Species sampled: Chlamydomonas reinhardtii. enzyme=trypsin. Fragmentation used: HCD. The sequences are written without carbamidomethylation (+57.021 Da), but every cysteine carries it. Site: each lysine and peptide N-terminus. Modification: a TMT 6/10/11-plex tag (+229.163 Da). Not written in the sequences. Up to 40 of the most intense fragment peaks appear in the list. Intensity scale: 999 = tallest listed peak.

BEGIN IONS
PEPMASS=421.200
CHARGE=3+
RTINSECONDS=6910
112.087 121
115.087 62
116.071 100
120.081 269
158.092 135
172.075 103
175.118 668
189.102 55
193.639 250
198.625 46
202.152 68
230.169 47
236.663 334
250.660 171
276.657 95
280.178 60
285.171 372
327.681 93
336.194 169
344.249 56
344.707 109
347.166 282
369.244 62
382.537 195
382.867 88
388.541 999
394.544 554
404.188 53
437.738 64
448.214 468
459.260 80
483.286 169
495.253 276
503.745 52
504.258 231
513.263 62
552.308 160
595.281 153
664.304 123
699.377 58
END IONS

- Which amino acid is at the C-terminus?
  R (arginine).

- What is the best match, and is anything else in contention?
  RNS[Phospho]FTGDR
Confidence: almost certain, 99%

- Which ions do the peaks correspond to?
  prec-H3PO4(3+) 388.541, y1 175.118, y4 448.214, b3-H3PO4(2+) 285.171, y3 347.166, b7-H3PO4(2+) 495.253, imm. F 120.081, b1(2+) 193.639, b2(2+) 250.660, b2-NH3 483.286, y5 595.281, y1-NH3 158.092, y6-H3PO4 664.304, imm. R-NH3 112.087, b6-H3PO4(2+) 437.738, tag ion 230.169

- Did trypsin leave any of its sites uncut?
  The count is 1, after R1.

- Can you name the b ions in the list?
  b1 and b2.

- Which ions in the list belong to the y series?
  y1, y3, y4 and y5.